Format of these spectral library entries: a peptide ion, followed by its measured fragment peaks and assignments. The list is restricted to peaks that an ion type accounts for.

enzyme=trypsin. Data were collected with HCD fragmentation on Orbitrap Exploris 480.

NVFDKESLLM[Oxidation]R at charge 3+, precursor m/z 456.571
102.055|250 E immonium
104.053|587 M immonium
120.081|999 F immonium
158.092|156 y1-NH3+
175.121|125 y1+
186.123|552 a2+
214.118|95 b2+
435.239|169 y3+
504.263|101 y8++
571.358|96 y5-CH4SO+
577.796|237 y9++
700.397|147 y6-CH4SO+
764.402|171 y6+
Estimated confidence: 95%

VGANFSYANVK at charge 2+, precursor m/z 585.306
120.081|559 F immonium
129.102|120 a2+
136.076|999 Y immonium
147.113|77 y1+
157.097|337 b2+
228.134|93 b3+
243.108|67 int GAN
246.183|28 y2+
325.150|26 b4-NH3+
342.177|59 b4+
349.154|27 int NFS
360.225|51 y3+
390.180|26 int GANF
431.262|127 y4+
436.186|27 int SYAN
489.246|32 b5+
576.293|50 p-H2O++
576.784|47 p-NH3++
594.325|171 y5+
681.356|452 y6+
828.425|281 y7+
925.449|41 y8-NH3+
942.467|180 y8+
1013.498|80 y9+
1053.507|65 y10-NH3+
1070.527|307 y10+
Estimated confidence: 90%

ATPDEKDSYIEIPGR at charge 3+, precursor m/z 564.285
102.055|235 E immonium
136.076|837 Y immonium
145.097|714 a2+
165.100|171 y3++
173.092|573 b2+
175.119|392 y1+
329.193|999 y3+
442.279|401 y4+
506.919|169 y13+++
571.321|864 y5+
684.404|301 y6+
759.879|639 y13++
934.501|173 y8+
1049.524|212 y9+
Estimated confidence: 90%